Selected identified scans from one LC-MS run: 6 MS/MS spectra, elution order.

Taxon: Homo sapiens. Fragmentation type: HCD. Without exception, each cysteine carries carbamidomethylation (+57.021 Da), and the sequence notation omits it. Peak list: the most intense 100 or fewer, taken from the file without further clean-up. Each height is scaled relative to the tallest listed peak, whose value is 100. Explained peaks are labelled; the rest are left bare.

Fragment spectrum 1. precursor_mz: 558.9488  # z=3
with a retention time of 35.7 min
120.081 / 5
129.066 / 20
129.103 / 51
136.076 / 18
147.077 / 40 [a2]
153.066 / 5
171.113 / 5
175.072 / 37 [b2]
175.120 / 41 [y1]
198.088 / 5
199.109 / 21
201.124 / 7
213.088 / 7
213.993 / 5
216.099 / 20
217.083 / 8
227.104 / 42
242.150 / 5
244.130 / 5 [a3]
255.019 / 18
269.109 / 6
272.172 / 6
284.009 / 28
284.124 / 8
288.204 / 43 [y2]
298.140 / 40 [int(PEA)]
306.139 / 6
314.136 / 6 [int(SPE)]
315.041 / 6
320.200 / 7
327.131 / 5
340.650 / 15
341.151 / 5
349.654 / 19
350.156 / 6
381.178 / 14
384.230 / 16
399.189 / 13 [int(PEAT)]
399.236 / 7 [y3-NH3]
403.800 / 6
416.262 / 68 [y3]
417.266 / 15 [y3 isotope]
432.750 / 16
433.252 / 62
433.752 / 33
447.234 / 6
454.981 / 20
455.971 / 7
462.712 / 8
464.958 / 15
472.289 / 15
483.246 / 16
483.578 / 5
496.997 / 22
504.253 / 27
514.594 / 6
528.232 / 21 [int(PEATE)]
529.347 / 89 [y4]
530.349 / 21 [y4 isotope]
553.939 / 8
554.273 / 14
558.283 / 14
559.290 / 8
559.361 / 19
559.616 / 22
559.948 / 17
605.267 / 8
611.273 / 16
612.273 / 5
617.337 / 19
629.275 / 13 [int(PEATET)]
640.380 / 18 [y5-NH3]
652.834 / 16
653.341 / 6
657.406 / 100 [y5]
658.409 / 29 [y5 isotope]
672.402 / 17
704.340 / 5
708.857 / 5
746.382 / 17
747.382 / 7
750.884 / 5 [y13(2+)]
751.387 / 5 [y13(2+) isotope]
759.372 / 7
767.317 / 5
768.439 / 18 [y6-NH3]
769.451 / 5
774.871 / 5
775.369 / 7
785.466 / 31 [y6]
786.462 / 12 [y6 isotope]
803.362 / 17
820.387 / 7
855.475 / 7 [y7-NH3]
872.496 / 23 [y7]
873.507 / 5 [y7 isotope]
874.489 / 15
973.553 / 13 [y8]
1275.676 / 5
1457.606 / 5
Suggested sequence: SSPEATETSQQLQLR - 0.99
Mods: none | Monoisotopic mass: 1673.8220 Da | Error: +1.5 ppm | Share of listed intensity explained: 43% | Taxon: Homo sapiens

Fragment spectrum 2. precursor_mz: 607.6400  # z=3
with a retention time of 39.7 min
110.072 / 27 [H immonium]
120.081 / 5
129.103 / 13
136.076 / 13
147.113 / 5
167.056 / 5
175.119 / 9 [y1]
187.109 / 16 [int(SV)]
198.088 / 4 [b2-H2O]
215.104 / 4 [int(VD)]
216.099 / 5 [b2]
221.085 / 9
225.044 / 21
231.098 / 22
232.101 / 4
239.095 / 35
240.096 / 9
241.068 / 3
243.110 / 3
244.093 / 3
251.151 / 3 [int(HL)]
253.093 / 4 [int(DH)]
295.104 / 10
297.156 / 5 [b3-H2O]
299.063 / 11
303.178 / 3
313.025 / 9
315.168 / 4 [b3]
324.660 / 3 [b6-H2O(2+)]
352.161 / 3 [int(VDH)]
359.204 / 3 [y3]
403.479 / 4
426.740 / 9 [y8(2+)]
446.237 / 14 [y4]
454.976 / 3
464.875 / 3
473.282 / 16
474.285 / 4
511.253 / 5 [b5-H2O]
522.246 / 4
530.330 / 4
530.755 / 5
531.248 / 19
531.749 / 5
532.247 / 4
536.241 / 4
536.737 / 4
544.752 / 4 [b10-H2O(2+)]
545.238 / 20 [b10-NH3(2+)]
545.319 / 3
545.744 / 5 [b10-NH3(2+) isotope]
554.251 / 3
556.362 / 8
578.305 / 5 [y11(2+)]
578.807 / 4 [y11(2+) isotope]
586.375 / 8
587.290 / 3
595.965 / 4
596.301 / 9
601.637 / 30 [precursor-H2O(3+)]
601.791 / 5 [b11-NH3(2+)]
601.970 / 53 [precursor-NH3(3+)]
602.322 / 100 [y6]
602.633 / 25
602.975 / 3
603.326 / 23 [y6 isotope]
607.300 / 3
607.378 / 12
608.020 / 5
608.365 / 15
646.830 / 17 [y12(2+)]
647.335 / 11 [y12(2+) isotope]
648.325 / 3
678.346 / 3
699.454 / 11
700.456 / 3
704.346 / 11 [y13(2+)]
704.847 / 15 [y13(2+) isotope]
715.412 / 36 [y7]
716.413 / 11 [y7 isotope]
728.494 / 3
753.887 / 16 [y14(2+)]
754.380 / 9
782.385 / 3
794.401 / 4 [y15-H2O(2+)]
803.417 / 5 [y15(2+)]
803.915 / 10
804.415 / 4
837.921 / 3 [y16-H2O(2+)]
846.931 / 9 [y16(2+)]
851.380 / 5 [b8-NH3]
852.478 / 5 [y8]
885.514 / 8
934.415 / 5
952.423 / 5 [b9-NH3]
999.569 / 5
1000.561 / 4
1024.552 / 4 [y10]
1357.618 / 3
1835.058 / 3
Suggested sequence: QSVVDHMATHLGVSPSR - 0.99
Mods: none | Monoisotopic mass: 1819.8999 Da | Error: -1.0 ppm | Share of listed intensity explained: 54% | Taxon: Homo sapiens

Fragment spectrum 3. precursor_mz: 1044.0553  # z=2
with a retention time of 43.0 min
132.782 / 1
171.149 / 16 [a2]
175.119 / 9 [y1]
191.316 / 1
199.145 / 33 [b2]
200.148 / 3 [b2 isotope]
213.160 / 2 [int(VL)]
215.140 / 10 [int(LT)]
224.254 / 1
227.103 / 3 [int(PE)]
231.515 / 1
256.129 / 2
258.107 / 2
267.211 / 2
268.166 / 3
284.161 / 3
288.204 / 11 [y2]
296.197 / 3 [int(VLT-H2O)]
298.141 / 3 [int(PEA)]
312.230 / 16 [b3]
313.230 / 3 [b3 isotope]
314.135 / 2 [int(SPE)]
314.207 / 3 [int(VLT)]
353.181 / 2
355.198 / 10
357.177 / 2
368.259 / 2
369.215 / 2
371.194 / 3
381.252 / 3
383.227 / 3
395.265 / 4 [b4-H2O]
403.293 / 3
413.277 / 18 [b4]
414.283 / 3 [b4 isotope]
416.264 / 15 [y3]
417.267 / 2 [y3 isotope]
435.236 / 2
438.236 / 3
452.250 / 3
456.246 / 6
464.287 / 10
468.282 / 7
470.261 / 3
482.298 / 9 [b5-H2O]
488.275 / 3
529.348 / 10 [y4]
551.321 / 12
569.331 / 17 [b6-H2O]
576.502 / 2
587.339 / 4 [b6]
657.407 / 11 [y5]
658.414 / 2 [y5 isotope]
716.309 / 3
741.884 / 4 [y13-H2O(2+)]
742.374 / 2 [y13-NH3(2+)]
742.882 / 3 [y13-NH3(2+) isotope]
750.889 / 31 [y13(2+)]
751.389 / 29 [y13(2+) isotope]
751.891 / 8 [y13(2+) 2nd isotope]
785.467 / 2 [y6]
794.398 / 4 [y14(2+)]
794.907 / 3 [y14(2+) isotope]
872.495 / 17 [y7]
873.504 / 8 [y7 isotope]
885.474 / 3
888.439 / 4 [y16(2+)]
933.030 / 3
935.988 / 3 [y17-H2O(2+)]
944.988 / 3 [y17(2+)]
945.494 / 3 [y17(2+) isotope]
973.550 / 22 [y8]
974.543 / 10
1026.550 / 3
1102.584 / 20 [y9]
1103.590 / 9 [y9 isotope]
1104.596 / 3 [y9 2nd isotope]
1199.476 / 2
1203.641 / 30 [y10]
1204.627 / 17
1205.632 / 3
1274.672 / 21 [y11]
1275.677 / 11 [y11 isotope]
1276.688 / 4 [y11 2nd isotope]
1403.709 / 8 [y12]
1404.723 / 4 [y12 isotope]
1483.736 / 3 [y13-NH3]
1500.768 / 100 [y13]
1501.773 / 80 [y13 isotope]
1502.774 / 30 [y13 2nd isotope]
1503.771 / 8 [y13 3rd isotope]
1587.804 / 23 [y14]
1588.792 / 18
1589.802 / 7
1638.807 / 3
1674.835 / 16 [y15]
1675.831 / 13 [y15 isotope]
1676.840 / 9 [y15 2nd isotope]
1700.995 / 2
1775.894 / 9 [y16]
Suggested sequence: VVLTSSPEATETSQQLQLR - 0.99
Mods: none | Monoisotopic mass: 2086.0906 Da | Error: +2.6 ppm | Share of listed intensity explained: 81% | Taxon: Homo sapiens

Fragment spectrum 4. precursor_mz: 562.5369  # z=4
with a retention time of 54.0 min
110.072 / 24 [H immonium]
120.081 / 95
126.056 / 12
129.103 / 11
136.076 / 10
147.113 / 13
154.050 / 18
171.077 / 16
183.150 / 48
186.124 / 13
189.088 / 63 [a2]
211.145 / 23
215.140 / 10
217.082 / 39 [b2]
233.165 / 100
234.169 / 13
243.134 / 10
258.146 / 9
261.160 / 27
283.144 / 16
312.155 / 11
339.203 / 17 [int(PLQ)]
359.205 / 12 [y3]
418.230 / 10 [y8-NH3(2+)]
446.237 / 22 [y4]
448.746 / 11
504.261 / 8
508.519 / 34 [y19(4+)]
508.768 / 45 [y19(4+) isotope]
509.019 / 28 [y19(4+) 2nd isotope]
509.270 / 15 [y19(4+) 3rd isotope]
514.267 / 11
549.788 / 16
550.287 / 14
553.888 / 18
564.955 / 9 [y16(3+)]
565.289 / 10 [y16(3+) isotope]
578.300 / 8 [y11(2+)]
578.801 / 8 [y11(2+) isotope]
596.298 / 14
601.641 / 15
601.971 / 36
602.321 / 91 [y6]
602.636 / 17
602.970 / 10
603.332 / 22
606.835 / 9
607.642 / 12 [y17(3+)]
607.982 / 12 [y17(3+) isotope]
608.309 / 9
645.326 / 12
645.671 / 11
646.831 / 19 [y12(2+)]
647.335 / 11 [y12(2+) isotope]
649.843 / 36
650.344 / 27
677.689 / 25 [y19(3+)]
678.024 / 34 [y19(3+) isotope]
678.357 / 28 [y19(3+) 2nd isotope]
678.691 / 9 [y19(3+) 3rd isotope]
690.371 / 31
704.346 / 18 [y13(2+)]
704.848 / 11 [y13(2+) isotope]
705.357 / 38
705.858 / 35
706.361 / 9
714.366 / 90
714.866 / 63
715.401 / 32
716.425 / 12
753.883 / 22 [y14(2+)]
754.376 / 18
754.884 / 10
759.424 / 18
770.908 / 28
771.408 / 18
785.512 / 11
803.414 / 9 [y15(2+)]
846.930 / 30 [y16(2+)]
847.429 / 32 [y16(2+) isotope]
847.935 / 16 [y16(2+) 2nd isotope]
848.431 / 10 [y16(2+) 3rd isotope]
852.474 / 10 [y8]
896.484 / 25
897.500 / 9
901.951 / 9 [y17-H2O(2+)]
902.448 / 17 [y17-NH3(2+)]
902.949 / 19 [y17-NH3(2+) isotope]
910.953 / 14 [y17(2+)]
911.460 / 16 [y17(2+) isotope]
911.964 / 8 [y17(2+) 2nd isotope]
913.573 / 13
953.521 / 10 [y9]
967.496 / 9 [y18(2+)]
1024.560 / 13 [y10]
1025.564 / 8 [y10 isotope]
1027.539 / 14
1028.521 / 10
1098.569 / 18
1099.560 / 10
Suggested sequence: SEPLQSVVDHMATHLGVSPSR - 0.99
Mods: none | Monoisotopic mass: 2246.1114 Da | Error: +3.2 ppm | Share of listed intensity explained: 41% | Taxon: Homo sapiens

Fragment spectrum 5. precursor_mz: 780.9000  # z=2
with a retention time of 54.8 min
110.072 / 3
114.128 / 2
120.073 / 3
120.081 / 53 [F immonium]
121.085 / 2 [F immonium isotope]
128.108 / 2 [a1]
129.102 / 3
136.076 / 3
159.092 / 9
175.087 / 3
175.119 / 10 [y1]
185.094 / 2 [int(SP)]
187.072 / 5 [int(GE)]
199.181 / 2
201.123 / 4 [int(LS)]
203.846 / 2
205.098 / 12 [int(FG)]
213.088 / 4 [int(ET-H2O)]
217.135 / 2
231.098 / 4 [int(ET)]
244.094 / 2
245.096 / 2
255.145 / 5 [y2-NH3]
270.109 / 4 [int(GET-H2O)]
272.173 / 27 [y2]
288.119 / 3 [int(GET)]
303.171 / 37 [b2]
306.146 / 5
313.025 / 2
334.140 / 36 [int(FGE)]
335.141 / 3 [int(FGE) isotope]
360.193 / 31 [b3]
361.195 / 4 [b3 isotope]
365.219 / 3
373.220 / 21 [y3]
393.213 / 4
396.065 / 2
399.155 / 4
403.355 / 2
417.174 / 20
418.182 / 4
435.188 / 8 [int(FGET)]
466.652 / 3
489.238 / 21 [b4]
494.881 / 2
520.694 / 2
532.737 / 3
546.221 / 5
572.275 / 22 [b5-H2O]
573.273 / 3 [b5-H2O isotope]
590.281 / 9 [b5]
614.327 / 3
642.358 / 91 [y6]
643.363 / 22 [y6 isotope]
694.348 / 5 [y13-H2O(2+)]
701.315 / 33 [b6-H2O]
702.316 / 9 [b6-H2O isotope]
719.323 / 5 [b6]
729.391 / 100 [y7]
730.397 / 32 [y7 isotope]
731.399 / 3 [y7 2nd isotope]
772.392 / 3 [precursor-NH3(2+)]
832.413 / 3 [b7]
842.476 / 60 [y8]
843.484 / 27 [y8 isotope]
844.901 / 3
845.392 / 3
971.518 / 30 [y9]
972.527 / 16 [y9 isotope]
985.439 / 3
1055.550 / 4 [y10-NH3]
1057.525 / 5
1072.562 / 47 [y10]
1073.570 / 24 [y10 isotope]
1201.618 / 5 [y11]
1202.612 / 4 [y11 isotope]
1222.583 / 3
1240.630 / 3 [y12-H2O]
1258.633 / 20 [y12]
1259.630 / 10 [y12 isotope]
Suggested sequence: (+42.01)-LFGETELSPTATPR - 0.99
Mods: acetylation on the N-terminus | Monoisotopic mass: 1559.7831 Da | Error: +1.5 ppm | Share of listed intensity explained: 88% | Taxon: Homo sapiens

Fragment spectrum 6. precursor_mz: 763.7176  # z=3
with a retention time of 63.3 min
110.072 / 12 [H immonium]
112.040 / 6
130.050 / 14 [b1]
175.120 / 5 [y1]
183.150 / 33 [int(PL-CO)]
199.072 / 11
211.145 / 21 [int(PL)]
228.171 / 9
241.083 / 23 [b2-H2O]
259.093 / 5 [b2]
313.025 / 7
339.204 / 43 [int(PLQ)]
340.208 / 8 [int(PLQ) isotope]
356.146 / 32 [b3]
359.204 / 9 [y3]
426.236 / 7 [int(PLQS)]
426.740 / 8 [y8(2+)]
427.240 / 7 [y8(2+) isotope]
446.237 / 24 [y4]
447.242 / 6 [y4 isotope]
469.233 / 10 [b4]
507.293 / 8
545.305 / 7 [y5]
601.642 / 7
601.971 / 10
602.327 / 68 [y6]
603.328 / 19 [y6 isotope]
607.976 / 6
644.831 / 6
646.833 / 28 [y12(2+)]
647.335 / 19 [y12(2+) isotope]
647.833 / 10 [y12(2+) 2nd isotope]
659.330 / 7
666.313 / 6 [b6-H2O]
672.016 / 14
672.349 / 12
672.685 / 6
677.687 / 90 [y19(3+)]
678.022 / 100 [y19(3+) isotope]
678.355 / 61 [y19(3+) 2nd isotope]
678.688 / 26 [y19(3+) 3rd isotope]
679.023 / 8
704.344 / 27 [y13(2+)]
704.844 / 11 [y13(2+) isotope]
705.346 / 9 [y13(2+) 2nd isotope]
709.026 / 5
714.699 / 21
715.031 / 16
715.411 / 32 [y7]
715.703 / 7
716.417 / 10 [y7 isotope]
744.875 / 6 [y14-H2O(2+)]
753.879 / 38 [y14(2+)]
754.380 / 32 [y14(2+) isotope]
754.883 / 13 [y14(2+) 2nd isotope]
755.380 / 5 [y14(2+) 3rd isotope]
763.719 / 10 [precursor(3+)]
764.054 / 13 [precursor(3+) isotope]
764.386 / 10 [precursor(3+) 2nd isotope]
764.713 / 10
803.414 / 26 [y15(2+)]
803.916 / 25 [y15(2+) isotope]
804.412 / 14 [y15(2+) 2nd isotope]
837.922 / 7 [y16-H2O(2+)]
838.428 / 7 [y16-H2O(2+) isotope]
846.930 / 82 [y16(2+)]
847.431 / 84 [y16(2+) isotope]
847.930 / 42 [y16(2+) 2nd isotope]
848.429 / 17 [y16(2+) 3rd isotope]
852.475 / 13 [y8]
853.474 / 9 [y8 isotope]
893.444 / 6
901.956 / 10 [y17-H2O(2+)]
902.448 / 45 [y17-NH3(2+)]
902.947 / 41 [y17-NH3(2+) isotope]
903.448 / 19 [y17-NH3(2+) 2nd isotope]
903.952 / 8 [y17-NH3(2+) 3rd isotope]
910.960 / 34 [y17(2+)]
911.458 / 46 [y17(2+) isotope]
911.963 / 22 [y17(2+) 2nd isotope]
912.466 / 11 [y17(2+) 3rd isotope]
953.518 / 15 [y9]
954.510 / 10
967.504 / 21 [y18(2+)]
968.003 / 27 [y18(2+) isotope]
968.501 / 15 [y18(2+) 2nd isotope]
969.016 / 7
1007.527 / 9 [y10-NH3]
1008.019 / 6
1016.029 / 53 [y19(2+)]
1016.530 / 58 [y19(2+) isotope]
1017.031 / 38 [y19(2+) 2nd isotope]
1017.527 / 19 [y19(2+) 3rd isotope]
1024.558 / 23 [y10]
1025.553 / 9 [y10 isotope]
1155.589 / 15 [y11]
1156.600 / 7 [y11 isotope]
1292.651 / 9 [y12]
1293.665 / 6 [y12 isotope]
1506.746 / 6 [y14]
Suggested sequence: (+42.01)-SEPLQSVVDHMATHLGVSPSR - 0.99
Mods: acetylation on the N-terminus | Monoisotopic mass: 2288.1219 Da | Error: +3.9 ppm | Share of listed intensity explained: 90% | Taxon: Homo sapiens